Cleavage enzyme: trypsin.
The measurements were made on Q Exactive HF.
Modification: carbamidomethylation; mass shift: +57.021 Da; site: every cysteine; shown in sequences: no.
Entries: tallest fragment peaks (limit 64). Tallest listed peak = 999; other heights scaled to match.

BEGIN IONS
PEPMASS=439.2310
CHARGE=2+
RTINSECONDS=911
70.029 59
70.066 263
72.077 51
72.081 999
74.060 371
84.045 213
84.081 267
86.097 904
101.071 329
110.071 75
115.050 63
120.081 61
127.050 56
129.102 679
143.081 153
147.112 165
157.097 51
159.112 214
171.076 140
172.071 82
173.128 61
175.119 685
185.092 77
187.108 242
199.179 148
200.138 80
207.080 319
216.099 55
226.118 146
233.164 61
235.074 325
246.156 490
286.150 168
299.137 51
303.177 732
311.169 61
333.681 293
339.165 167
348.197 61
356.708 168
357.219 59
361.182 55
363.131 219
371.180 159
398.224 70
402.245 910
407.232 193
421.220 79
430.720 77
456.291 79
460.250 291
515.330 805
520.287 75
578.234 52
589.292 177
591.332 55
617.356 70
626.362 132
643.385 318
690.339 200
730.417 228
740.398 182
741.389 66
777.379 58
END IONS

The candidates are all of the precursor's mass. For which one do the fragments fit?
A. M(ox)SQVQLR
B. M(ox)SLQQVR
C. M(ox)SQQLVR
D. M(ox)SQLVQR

Choice D, M(ox)SQLVQR.

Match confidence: confident
Peaks accounted for:
y1 175.119
y2 303.177
y3 402.245
y4 515.330
y5 643.385
y6 730.417
b2 235.074
b3 363.131
y2-NH3 286.150
y5-NH3 626.362
y6-H2O(2+) 356.708
b2-CH4SO 171.076
a2 207.080
precursor-CH4SO(2+) 407.232
precursor-NH3(2+) 430.720
SQ internal 216.099
immonium V 72.081
immonium Q-NH3 84.045
immonium L/I 86.097
immonium Q 101.071